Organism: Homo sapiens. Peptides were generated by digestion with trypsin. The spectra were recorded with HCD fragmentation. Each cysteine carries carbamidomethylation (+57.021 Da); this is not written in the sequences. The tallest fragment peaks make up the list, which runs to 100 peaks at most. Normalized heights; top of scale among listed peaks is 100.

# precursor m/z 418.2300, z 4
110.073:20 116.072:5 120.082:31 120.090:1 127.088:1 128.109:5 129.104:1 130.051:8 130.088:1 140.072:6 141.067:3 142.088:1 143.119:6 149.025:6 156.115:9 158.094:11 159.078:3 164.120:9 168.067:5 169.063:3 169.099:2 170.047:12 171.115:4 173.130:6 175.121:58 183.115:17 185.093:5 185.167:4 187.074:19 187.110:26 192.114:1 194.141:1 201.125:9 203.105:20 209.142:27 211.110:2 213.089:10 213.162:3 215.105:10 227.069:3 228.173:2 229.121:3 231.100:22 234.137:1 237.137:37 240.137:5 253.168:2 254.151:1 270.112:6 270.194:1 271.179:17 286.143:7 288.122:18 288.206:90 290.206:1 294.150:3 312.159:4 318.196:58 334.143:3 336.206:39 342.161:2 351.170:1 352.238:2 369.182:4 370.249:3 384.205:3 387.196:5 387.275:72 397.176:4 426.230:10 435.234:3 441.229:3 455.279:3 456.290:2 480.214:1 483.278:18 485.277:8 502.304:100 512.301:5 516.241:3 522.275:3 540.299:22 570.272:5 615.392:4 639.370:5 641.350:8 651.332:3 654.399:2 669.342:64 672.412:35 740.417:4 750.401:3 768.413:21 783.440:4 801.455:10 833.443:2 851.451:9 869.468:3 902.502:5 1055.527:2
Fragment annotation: 110.073 is immonium H; 120.082 is immonium F; 143.119 is GL-CO internal; 158.094 is y1-NH3; 159.078 is GE-CO internal; 169.063 is GE-H2O internal; 171.115 is GL internal; 173.130 is VT-CO internal; 175.121 is y1; 183.115 is VT-H2O internal; 185.167 is VL-CO internal; 187.074 is GE internal; 187.110 is DV-CO internal; 194.141 is y3++; 201.125 is VT internal; 203.105 is TE-CO internal; 209.142 is a2; 211.110 is EV-H2O internal; 213.089 is TE-H2O internal; 213.162 is VL internal; 215.105 is DV internal; 229.121 is EV internal; 231.100 is TE internal; 237.137 is b2; 270.112 is TEG-H2O internal; 270.194 is y2-H2O; 271.179 is y2-NH3; 286.143 is GEV internal; 288.122 is TEG internal; 288.206 is y2; 318.196 is b3-H2O; 334.143 is FGE internal; 336.206 is b3; 370.249 is y3-NH3; 387.275 is y3; 426.230 is b8-H2O++; 435.234 is b8++; 455.279 is a4; 483.278 is b4; 485.277 is y4-NH3; 502.304 is y4; 512.301 is a5; 540.299 is b5; 615.392 is y5; 641.350 is a6; 651.332 is b6-H2O; 654.399 is y6-H2O; 669.342 is b6; 672.412 is y6; 740.417 is a7; 750.401 is b7-H2O; 768.413 is b7; 783.440 is y7-H2O; 801.455 is y7; 851.451 is b8-H2O; 869.468 is b8; 902.502 is y8; 1055.527 is b10
Best hit: HVVFGEVTEGLDVLR
Match confidence: 99%
Not ruled out: none found
Explained intensity: 87%
Bonds covered: 13 of 14
Protein match: Peptidyl-prolyl cis-trans isomerase E (PPIE, Q9UNP9)
Residues: 262-276
Observed mass: 1668.891 Da
Stretches of unproven order: H1-V2